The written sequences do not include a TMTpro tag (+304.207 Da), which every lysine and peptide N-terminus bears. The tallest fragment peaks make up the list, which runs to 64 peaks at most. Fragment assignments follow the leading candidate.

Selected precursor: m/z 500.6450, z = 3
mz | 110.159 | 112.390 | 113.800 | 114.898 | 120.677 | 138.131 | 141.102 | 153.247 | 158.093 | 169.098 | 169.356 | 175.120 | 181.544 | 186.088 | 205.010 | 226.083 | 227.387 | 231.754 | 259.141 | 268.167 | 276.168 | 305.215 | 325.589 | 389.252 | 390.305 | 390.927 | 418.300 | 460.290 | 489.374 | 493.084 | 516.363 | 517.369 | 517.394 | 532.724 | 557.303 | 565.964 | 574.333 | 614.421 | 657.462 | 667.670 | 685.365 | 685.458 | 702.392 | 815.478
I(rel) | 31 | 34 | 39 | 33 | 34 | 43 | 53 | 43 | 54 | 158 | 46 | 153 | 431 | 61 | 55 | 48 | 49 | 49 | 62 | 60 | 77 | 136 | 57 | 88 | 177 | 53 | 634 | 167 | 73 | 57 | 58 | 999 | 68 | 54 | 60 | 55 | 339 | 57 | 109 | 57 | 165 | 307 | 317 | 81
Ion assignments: 141.102 [int PA-CO], 158.093 [y1-NH3], 169.098 [int PA], 175.120 [y1], 186.088 [int NA], 259.141 [y2-NH3], 268.167 [int VPA], 276.168 [y2], 305.215 [cleaved tag], 389.252 [y3], 390.305 [a1], 418.300 [b1], 460.290 [y4], 489.374 [a2], 517.369 [b2], 557.303 [y5-NH3], 574.333 [y5], 614.421 [b3], 657.462 [a4], 685.365 [y6-NH3], 685.458 [b4], 702.392 [y6], 815.478 [y7]
First choice: LVPALQNAITR
Conf.: almost certain, 99%
PTMs: only the fixed ones
Precursor mass error: -1.6 ppm
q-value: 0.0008
Neutral mass: 1498.913 Da

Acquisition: Organism(s): Mus musculus. Sample conditions: strain: Ts65Dn x B6C3F1 offspring; material: cerebral cortex synaptic fraction; extract: Triton-insoluble synaptic fraction. The peptides come from proteins digested with trypsin. The mass spectrometer was Orbitrap Fusion.